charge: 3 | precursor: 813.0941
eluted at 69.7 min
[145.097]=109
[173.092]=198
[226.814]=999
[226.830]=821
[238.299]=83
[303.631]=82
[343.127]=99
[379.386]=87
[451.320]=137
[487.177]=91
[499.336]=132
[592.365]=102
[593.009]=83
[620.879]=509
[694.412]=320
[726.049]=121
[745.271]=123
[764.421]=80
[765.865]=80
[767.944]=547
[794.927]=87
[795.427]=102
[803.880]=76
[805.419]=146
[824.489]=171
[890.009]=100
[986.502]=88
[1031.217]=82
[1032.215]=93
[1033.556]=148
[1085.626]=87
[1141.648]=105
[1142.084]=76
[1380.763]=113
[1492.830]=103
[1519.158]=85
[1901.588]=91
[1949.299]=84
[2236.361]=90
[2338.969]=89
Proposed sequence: TAAQDGDMIFFGADNK(tmtpro)K(tmtpro) 0.99
Molecular formula: C95[13C]14H171N23[15N]4O33S
Calculated mass: 2436.2604 Da
Intensity explained: 36%
Bond coverage: 10 of 16
Observed mass: 2436.260 Da
Matched peaks: a2 145.097; b2 173.092; y1 451.320; y3^2 499.336; y5^2 592.365; y6^2 620.879; y7^2 694.412; y8^2 767.944; y9^2 824.489; y10^2 890.009; y13^2 1033.556

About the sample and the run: The digesting enzyme was trypsin. Source instrument: Orbitrap Fusion Lumos.